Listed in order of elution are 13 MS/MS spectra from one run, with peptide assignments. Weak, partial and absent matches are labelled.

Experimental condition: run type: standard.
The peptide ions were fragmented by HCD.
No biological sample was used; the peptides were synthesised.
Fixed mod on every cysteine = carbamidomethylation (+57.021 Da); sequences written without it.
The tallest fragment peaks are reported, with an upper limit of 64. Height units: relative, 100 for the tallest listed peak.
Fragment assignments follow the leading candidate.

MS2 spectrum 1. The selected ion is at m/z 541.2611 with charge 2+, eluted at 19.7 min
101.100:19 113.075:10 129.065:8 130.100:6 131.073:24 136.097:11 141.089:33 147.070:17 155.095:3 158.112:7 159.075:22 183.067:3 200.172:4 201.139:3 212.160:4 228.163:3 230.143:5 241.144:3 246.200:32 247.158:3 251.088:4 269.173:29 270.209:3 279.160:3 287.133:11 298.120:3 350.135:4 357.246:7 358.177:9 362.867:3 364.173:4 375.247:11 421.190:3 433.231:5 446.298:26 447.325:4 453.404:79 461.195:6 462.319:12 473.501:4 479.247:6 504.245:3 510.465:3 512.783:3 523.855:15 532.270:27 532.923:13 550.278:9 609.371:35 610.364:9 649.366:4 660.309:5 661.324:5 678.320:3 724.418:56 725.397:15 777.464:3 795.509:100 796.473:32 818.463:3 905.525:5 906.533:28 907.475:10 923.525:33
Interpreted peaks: [(159.075, "b2"), (287.133, "b3"), (358.177, "b4"), (504.245, "y9-NH3²⁺")]
Best match: GTQADYAEVK - 0.80
Observed mass: 1080.508 Da

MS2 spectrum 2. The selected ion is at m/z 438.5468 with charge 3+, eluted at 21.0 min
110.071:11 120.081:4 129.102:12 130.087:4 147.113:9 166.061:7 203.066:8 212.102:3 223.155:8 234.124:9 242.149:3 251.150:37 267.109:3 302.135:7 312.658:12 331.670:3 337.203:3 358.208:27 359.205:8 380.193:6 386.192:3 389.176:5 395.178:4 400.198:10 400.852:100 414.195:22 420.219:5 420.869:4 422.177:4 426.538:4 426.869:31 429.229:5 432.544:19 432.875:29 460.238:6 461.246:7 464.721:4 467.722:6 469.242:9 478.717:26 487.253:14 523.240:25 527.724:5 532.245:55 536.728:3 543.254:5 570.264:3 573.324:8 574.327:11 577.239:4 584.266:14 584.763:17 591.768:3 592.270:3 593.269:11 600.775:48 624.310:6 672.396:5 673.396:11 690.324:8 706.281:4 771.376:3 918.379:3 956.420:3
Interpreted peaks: [(147.113, "y1"), (358.208, "y3"), (487.253, "y4"), (624.310, "y5"), (312.658, "y5²⁺"), (771.376, "y6"), (386.192, "y6²⁺"), (467.722, "y7²⁺"), (532.245, "y8²⁺"), (600.775, "y9²⁺"), (400.852, "y9³⁺"), (251.150, "b2"), (380.193, "b3"), (543.254, "b4"), (690.324, "b5"), (414.195, "b6²⁺"), (956.420, "b7"), (478.717, "b7²⁺"), (584.266, "b9²⁺"), (129.102, "y1-H2O"), (130.087, "y1-NH3"), (469.242, "y4-H2O"), (523.240, "y8-H2O²⁺"), (591.768, "y9-H2O²⁺"), (223.155, "a2"), (432.544, "precursor-H2O³⁺"), (432.875, "precursor-NH3³⁺"), (212.102, "PN internal"), (267.109, "HE internal"), (577.239, "HEYF internal"), (110.071, "immonium H"), (120.081, "immonium F"), (584.763, "b9²⁺ 13C"), (592.270, "y9-H2O²⁺ 13C")]
Best match: LHEYFHEPNK - 0.99
Error: -1.1 ppm | Observed mass: 1312.619 Da

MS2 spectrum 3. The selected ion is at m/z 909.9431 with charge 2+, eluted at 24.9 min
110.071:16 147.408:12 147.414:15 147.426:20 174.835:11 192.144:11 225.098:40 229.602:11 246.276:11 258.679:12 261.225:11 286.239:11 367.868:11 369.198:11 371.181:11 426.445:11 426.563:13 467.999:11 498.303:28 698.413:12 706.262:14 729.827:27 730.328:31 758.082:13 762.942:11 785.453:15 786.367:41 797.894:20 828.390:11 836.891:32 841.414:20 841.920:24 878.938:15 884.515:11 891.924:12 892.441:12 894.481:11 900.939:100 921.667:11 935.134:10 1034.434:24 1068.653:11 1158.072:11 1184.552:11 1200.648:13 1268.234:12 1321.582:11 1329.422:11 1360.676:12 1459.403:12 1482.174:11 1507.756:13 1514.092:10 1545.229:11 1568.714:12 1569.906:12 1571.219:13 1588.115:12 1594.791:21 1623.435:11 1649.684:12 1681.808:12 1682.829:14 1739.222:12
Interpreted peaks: [(498.303, "y4"), (698.413, "y6"), (785.453, "y7"), (884.515, "y8"), (1200.648, "y11"), (1360.676, "y12"), (1507.756, "y13"), (1594.791, "y14"), (797.894, "y14²⁺"), (1681.808, "y15"), (841.414, "y15²⁺"), (225.098, "b2"), (706.262, "b6"), (1034.434, "b9"), (1321.582, "b12"), (729.827, "b13²⁺"), (786.367, "b14²⁺"), (836.891, "b15²⁺"), (900.939, "precursor-H2O²⁺"), (110.071, "immonium H"), (730.328, "b13²⁺ 13C"), (841.920, "y15²⁺ 13C")]
Best match: HSSFCSTQVSTVHITK - 0.99
Error: -0.8 ppm | Observed mass: 1817.872 Da

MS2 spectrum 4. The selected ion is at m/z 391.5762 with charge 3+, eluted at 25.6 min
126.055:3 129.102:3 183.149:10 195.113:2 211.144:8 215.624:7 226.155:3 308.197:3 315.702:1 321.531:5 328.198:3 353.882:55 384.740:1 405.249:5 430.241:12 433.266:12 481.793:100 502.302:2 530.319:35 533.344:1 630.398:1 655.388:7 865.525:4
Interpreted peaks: [(430.241, "y4"), (215.624, "y4²⁺"), (655.388, "y6"), (328.198, "y6²⁺"), (384.740, "y7²⁺"), (865.525, "y8"), (433.266, "y8²⁺"), (481.793, "y9²⁺"), (321.531, "y9³⁺"), (530.319, "y10²⁺"), (353.882, "y10³⁺"), (211.144, "b2"), (308.197, "b3"), (405.249, "b4"), (183.149, "a2"), (195.113, "PP internal"), (226.155, "PK internal"), (502.302, "PPPLP internal"), (533.344, "PPLPK internal"), (630.398, "PPPLPK internal")]
Best match: IPPPLPKPASR - 0.99
Error: -0.8 ppm | Observed mass: 1171.707 Da

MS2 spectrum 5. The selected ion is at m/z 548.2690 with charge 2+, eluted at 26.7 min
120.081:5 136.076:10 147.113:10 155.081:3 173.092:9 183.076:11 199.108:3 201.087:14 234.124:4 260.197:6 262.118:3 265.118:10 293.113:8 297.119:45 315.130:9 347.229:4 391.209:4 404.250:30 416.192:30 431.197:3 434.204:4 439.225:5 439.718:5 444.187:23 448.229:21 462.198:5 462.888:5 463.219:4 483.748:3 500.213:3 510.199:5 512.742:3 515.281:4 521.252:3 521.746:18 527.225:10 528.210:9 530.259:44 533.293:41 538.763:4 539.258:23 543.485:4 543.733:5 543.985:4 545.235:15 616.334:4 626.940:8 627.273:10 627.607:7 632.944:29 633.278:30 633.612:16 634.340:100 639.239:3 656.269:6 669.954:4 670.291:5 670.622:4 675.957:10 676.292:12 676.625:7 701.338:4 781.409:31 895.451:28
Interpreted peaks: [(147.113, "y1"), (260.197, "y2"), (347.229, "y3"), (404.250, "y4"), (533.293, "y5"), (634.340, "y6"), (781.409, "y7"), (391.209, "y7²⁺"), (895.451, "y8"), (448.229, "y8²⁺"), (483.748, "y9²⁺"), (201.087, "b2"), (315.130, "b3"), (462.198, "b4"), (515.281, "y5-H2O"), (616.334, "y6-H2O"), (439.225, "y8-H2O²⁺"), (439.718, "y8-NH3²⁺"), (183.076, "b2-H2O"), (297.119, "b3-H2O"), (444.187, "b4-H2O"), (545.235, "b5-H2O"), (173.092, "a2"), (434.204, "a4"), (539.258, "precursor-H2O²⁺"), (234.124, "NF-CO internal"), (262.118, "NF internal"), (120.081, "immonium F")]
Best match: EANFTEGSLK - 0.99
Error: -0.9 ppm | Observed mass: 1094.523 Da

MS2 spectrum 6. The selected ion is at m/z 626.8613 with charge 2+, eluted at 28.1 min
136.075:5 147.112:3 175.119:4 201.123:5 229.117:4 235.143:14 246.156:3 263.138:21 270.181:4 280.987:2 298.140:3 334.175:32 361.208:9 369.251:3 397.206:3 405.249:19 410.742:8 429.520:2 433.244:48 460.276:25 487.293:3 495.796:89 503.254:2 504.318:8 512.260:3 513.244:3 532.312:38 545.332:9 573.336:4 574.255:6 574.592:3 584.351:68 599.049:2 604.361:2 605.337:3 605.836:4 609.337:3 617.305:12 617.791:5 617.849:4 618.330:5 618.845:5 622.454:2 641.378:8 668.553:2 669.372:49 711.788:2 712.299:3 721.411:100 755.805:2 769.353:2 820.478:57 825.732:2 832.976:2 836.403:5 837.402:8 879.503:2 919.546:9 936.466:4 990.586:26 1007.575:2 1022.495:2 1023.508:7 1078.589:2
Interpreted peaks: [(175.119, "y1"), (246.156, "y2"), (487.293, "y4"), (584.351, "y5"), (721.411, "y6"), (361.208, "y6²⁺"), (820.478, "y7"), (410.742, "y7²⁺"), (919.546, "y8"), (460.276, "y8²⁺"), (990.586, "y9"), (495.796, "y9²⁺"), (545.332, "y10²⁺"), (263.138, "b2"), (334.175, "b3"), (433.244, "b4"), (532.312, "b5"), (669.372, "b6"), (879.503, "b8"), (1007.575, "b9"), (235.143, "a2"), (405.249, "a4"), (504.318, "a5"), (641.378, "a6"), (617.849, "precursor-H2O²⁺"), (270.181, "VAV internal"), (369.251, "VAVV internal"), (136.075, "immonium Y")]
Best match: YVAVVHPLQAR - 0.99
Error: -0.6 ppm | Observed mass: 1251.708 Da

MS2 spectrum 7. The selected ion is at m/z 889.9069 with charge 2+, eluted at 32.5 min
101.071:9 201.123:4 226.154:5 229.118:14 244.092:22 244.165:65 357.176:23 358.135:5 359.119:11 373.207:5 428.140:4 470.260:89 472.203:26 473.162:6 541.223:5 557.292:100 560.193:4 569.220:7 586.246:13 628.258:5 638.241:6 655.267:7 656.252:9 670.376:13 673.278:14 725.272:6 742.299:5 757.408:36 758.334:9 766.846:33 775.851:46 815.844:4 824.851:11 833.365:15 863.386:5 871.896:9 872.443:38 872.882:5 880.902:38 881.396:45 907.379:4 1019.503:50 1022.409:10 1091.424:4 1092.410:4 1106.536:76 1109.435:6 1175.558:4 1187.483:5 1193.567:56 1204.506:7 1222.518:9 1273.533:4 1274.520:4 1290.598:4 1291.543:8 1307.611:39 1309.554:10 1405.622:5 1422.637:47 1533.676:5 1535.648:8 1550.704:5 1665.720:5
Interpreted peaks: [(244.165, "y2"), (373.207, "y3"), (470.260, "y4"), (557.292, "y5"), (670.376, "y6"), (757.408, "y7"), (872.443, "y8"), (1019.503, "y9"), (1106.536, "y10"), (1193.567, "y11"), (1307.611, "y12"), (1422.637, "y13"), (1550.704, "y14"), (775.851, "y14²⁺"), (1665.720, "y15"), (833.365, "y15²⁺"), (229.118, "b2"), (357.176, "b3"), (472.203, "b4"), (586.246, "b5"), (673.278, "b6"), (907.379, "b8"), (1022.409, "b9"), (1109.435, "b10"), (1222.518, "b11"), (1309.554, "b12"), (1535.648, "b14"), (226.154, "y2-H2O"), (1175.558, "y11-H2O"), (1405.622, "y13-NH3"), (1533.676, "y14-NH3"), (766.846, "y14-H2O²⁺"), (824.851, "y15-NH3²⁺"), (569.220, "b5-NH3"), (655.267, "b6-H2O"), (656.252, "b6-NH3"), (742.299, "b7-H2O"), (1091.424, "b10-H2O"), (1092.410, "b10-NH3"), (1204.506, "b11-H2O"), (1291.543, "b12-H2O"), (201.123, "a2"), (880.902, "precursor-H2O²⁺"), (881.396, "precursor-NH3²⁺"), (244.092, "DQ internal"), (358.135, "QDN internal"), (359.119, "DQD internal"), (473.162, "DQDN internal"), (101.071, "immonium Q")]
Best match: IDQDNSSFDSLSPEPK - 0.99
Error: -0.8 ppm | Observed mass: 1777.799 Da

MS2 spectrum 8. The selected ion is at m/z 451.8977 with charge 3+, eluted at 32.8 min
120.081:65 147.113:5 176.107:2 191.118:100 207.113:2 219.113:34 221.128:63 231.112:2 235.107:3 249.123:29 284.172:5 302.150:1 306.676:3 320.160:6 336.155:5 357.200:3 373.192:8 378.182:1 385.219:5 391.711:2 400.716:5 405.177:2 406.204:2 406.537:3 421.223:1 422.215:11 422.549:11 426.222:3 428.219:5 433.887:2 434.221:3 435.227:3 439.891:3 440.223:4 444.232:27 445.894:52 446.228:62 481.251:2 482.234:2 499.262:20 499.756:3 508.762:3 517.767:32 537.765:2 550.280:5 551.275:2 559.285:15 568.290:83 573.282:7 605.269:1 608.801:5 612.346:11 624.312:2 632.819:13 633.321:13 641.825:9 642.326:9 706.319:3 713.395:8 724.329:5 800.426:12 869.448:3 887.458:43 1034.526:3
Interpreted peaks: [(147.113, "y1"), (284.172, "y2"), (385.219, "y3"), (499.262, "y4"), (612.346, "y5"), (306.676, "y5²⁺"), (713.395, "y6"), (357.200, "y6²⁺"), (800.426, "y7"), (400.716, "y7²⁺"), (887.458, "y8"), (444.232, "y8²⁺"), (1034.526, "y9"), (517.767, "y9²⁺"), (568.290, "y10²⁺"), (641.825, "y11²⁺"), (428.219, "y11³⁺"), (219.113, "b2"), (320.160, "b3"), (481.251, "y4-H2O"), (482.234, "y4-NH3"), (391.711, "y7-H2O²⁺"), (869.448, "y8-H2O"), (435.227, "y8-H2O²⁺"), (508.762, "y9-H2O²⁺"), (559.285, "y10-H2O²⁺"), (632.819, "y11-H2O²⁺"), (302.150, "b3-H2O"), (724.329, "b7-H2O"), (191.118, "a2"), (445.894, "precursor-H2O³⁺"), (207.113, "FS-CO internal"), (221.128, "FT-CO internal"), (231.112, "FT-H2O internal"), (235.107, "FS internal"), (249.123, "FT internal"), (336.155, "TFS internal"), (120.081, "immonium F"), (446.228, "precursor-H2O³⁺ 13C"), (633.321, "y11-H2O²⁺ 13C"), (642.326, "y11²⁺ 13C")]
Best match: AFTFSSTLNTHK - 0.99
Error: -0.9 ppm | Observed mass: 1352.671 Da

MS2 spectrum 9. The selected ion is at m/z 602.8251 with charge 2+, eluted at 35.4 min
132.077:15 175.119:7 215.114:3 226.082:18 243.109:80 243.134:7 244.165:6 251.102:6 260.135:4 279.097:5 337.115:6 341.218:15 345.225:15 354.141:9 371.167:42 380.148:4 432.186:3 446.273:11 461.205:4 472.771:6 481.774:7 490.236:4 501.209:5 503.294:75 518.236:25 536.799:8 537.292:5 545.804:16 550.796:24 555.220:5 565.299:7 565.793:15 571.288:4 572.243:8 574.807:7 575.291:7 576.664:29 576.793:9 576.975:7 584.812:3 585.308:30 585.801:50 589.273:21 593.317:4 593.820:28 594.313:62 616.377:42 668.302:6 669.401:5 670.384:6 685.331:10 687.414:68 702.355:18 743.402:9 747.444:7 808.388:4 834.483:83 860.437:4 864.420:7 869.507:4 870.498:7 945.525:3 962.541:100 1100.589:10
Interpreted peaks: [(175.119, "y1"), (345.225, "y3"), (446.273, "y4"), (503.294, "y5"), (616.377, "y6"), (687.414, "y7"), (834.483, "y8"), (962.541, "y9"), (481.774, "y9²⁺"), (545.804, "y10²⁺"), (243.109, "b2"), (371.167, "b3"), (518.236, "b4"), (589.273, "b5"), (702.355, "b6"), (669.401, "y7-H2O"), (670.384, "y7-NH3"), (472.771, "y9-H2O²⁺"), (536.799, "y10-H2O²⁺"), (537.292, "y10-NH3²⁺"), (226.082, "b2-NH3"), (354.141, "b3-NH3"), (501.209, "b4-NH3"), (572.243, "b5-NH3"), (685.331, "b6-NH3"), (215.114, "a2"), (593.820, "precursor-H2O²⁺"), (594.313, "precursor-NH3²⁺")]
Best match: NQQFALGTGLR - 0.99
Error: -0.3 ppm | Observed mass: 1203.636 Da

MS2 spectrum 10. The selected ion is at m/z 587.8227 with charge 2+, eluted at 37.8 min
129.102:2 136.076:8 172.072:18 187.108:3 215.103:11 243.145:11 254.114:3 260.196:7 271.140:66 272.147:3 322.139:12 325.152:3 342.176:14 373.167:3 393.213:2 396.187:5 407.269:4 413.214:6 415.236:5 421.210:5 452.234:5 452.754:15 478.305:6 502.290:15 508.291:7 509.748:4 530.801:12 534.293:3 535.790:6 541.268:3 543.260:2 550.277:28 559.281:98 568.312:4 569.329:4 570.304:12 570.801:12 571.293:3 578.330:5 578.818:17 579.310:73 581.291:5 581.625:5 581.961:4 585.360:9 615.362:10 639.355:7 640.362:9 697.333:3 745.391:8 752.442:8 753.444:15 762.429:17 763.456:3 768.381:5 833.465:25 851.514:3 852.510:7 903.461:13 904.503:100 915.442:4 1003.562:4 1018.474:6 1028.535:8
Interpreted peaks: [(260.196, "y2"), (407.269, "y3"), (478.305, "y4"), (615.362, "y5"), (762.429, "y6"), (833.465, "y7"), (904.503, "y8"), (452.754, "y8²⁺"), (1003.562, "y9"), (502.290, "y9²⁺"), (530.801, "y10²⁺"), (172.072, "b2"), (271.140, "b3"), (342.176, "b4"), (413.214, "b5"), (697.333, "b7"), (768.381, "b8"), (915.442, "b9"), (1028.535, "b10"), (129.102, "y1-H2O"), (254.114, "b3-NH3"), (325.152, "b4-NH3"), (396.187, "b5-NH3"), (543.260, "b6-NH3"), (243.145, "a3"), (578.818, "precursor-H2O²⁺"), (579.310, "precursor-NH3²⁺")]
Best match: NGVAAFHAFLK - 0.99
Error: +1.2 ppm | Observed mass: 1173.631 Da

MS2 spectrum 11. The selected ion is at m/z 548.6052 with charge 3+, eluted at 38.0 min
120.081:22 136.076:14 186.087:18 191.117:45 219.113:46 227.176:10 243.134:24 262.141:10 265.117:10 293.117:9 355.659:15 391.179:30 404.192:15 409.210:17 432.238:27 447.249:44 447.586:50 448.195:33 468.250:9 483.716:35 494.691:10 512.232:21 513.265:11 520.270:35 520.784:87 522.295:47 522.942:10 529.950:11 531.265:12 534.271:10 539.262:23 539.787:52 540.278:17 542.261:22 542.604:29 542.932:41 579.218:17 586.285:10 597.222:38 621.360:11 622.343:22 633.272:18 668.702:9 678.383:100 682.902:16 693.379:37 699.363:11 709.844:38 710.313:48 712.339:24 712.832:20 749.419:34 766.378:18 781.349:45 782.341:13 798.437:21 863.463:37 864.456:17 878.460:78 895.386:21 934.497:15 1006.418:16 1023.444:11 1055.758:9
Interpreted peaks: [(262.141, "y2"), (409.210, "y3"), (522.295, "y4"), (621.360, "y5"), (678.383, "y6"), (749.419, "y7"), (863.463, "y8"), (432.238, "y8²⁺"), (934.497, "y9"), (597.222, "b5"), (710.313, "b6"), (355.659, "b6²⁺"), (781.349, "b7"), (391.179, "b7²⁺"), (895.386, "b8"), (448.195, "b8²⁺"), (483.716, "b9²⁺"), (1023.444, "b10"), (512.232, "b10²⁺"), (579.218, "b5-H2O"), (1006.418, "b10-NH3"), (542.604, "precursor-H2O³⁺"), (542.932, "precursor-NH3³⁺"), (186.087, "AN internal"), (120.081, "immonium F")]
Best match: NHEDTLANAGVLFDK - 0.99
Error: -0.8 ppm | Observed mass: 1642.794 Da

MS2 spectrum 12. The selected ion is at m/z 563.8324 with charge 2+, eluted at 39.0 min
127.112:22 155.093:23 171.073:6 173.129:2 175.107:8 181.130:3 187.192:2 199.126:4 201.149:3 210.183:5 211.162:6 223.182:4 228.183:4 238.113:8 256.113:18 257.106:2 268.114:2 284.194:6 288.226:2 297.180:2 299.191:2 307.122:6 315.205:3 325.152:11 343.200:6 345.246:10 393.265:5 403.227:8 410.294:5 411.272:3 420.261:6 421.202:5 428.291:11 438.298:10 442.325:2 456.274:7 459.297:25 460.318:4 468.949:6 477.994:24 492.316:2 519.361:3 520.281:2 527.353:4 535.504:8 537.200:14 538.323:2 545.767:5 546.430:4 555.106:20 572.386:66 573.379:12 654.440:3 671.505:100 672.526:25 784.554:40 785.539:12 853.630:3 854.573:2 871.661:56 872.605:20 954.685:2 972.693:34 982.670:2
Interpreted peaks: [(325.152, "b4-H2O")]
Best match: GPTSLVLNGIR - 0.60
Observed mass: 1125.650 Da

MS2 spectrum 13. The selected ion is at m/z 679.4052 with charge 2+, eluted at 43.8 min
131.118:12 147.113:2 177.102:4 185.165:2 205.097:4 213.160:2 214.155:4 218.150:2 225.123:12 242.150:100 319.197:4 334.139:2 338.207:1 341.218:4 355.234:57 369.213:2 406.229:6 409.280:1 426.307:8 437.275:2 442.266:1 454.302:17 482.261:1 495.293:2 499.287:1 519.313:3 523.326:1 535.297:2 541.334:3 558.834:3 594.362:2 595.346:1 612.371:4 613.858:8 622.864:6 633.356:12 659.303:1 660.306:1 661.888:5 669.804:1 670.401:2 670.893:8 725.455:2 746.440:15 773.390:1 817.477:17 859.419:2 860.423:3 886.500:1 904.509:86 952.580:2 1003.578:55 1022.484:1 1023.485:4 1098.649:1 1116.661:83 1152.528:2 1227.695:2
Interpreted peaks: [(147.113, "y1"), (218.150, "y2"), (319.197, "y3"), (406.229, "y4"), (519.313, "y5"), (633.356, "y6"), (746.440, "y7"), (817.477, "y8"), (904.509, "y9"), (1003.578, "y10"), (1116.661, "y11"), (558.834, "y11²⁺"), (622.864, "y12²⁺"), (242.150, "b2"), (355.234, "b3"), (454.302, "b4"), (541.334, "b5"), (612.371, "b6"), (725.455, "b7"), (952.580, "b9"), (886.500, "y9-H2O"), (1098.649, "y11-H2O"), (1227.695, "y12-NH3"), (613.858, "y12-H2O²⁺"), (225.123, "b2-NH3"), (338.207, "b3-NH3"), (437.275, "b4-NH3"), (523.326, "b5-H2O"), (594.362, "b6-H2O"), (595.346, "b6-NH3"), (214.155, "a2"), (426.307, "a4"), (670.401, "precursor-H2O²⁺"), (670.893, "precursor-NH3²⁺"), (185.165, "LV-CO internal"), (213.160, "LV internal"), (341.218, "QLV internal")]
Best match: LQLVSAINLSTAK - 0.99
Error: -1.3 ppm | Observed mass: 1356.796 Da